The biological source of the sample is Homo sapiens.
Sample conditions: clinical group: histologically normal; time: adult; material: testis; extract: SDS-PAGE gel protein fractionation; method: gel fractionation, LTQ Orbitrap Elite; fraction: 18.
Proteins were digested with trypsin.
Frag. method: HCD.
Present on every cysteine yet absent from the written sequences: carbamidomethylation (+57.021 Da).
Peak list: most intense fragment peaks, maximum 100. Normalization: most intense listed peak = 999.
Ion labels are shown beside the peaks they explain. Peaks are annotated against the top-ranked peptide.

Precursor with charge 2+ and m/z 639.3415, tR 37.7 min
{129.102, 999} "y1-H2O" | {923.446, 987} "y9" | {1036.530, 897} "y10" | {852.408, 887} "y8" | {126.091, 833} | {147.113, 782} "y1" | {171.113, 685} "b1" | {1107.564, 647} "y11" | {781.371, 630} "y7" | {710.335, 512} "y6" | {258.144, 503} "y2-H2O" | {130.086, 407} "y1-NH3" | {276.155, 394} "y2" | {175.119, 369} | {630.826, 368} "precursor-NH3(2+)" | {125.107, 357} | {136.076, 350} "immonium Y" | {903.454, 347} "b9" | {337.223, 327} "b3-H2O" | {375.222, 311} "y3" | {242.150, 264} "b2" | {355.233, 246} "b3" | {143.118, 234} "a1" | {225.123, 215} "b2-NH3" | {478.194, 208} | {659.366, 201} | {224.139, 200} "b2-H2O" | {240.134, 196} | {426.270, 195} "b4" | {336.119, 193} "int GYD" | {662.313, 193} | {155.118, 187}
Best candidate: (ac)-KALAAAGYDVEK
Confidence in the match: very high
Chemical formula: C57H92N14O19; Cleavages seen: 9 of 11; Measured neutral mass: 1276.668 Da